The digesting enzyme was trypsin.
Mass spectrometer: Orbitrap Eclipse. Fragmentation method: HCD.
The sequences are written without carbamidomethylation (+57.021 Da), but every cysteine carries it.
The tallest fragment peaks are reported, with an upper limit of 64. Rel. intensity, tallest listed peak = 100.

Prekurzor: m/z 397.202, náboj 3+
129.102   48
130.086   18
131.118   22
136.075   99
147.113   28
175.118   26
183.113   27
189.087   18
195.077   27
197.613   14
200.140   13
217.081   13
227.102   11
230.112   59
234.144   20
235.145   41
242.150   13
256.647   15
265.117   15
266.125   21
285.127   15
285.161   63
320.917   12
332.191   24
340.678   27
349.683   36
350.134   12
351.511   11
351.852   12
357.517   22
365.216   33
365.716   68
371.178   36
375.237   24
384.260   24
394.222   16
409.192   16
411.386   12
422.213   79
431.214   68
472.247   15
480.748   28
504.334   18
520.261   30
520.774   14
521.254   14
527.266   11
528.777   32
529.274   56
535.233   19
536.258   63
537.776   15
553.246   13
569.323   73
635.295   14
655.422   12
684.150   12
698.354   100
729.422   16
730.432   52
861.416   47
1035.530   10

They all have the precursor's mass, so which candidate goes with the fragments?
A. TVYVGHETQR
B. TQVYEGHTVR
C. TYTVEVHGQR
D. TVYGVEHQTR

Answer: B
Matched ions (b and y): 1 for A, 11 for B, 2 for C and 1 for D.

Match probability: 99%
Fragment annotation: {"698.354": "y6", "136.075": "Imm-Y", "422.213": "y7-H2O²⁺", "569.323": "y5", "431.214": "y7²⁺", "536.258": "y9-NH3²⁺", "285.161": "y5²⁺", "230.112": "b2", "861.416": "y7", "349.683": "y6²⁺", "480.748": "y8²⁺", "340.678": "y6-H2O²⁺", "175.118": "y1", "375.237": "y3", "256.647": "y4²⁺", "350.134": "int(YEG)"}